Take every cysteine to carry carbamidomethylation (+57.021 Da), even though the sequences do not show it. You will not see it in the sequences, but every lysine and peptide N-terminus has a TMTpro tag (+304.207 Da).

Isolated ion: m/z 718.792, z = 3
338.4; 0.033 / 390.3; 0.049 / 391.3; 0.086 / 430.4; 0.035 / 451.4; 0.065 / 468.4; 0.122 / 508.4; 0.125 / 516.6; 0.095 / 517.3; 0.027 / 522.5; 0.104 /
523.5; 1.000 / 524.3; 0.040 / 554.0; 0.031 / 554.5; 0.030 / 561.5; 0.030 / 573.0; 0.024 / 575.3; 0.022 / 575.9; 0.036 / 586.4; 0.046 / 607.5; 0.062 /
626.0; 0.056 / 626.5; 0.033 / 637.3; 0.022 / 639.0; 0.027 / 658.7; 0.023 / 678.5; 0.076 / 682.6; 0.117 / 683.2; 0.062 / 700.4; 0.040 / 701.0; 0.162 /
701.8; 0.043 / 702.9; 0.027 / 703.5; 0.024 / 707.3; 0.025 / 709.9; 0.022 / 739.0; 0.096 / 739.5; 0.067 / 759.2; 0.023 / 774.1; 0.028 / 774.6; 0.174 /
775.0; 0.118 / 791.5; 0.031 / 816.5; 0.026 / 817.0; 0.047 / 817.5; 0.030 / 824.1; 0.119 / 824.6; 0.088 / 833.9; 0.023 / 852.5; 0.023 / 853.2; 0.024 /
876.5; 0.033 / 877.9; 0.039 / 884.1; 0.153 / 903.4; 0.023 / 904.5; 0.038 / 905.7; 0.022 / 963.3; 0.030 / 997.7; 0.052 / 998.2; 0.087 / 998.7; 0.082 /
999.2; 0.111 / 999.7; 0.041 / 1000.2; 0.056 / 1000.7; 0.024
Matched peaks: y(1)+ 451.4, y(2)+ 508.4, y(3)+ 607.5, y(4)+ 678.5, y(5)+ 791.5, b(7)++ 682.6, b(8)++ 739.0, b(10)++ 824.1, b(9)++ or y(5)-NH3+ 774.6
Putative peptide: VGVKEELLAVGK
Match confidence: 0.99
Formula: C80[13C]21H175N17[15N]6O26 | Calculated mass: 2153.3605 Da | Organism: Homo sapiens | Order not fixed by the main ion series: V1-L7

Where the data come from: The origin of the sample is Homo sapiens. Recorded for this sample: material: cultured cells; extract: OOPS interface (RNA-bound proteins); mixed conditions: mesothelioma patient-derived cell lines 7T, 8T, 13T and healthy primary control cells. Peptides were produced with trypsin as the protease. Instrument: Orbitrap Fusion Lumos; fragmentation: CID. Fragment tolerance: 0.5 m/z.